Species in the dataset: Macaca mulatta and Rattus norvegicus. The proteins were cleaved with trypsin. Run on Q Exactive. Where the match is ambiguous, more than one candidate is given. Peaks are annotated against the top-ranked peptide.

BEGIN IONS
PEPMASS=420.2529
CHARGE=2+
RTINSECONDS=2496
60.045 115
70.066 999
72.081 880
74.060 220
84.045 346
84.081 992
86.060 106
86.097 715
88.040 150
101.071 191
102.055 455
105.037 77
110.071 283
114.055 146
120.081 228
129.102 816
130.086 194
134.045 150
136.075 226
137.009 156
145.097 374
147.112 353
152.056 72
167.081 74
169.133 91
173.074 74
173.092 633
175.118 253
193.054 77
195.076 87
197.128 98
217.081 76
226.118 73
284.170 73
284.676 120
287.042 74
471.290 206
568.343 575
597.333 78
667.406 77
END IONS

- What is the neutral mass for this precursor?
  Subtract 1.00728 from the m/z and multiply the result by 2: 838.491 Da.

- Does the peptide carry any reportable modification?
  None to report.

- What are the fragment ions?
  147.112 [y1], 471.290 [y4], 568.343 [y5], 284.676 [y5++], 667.406 [y6], 173.092 [b2], 129.102 [y1-H2O], 130.086 [y1-NH3], 74.060 [a1], 145.097 [a2], 169.133 [internal VP-CO], 197.128 [internal VP], 226.118 [internal PQ], 70.066 [Imm-P], 72.081 [Imm-V], 84.045 [Imm-Q-NH3], 84.081 [Imm-K-NH3], 101.071 [Imm-Q]

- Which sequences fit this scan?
  TAVPPQVK [99%]

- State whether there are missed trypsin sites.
  It has none.

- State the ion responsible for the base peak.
  The ion at m/z 70.066 is Imm-P, corresponding to the immonium ion of proline.

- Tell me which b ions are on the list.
  b2.

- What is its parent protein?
  Protein piccolo (PCLO, F7HKA9, Macaca mulatta), residues 1126 to 1133 (not unique: other genes encoding it, 1).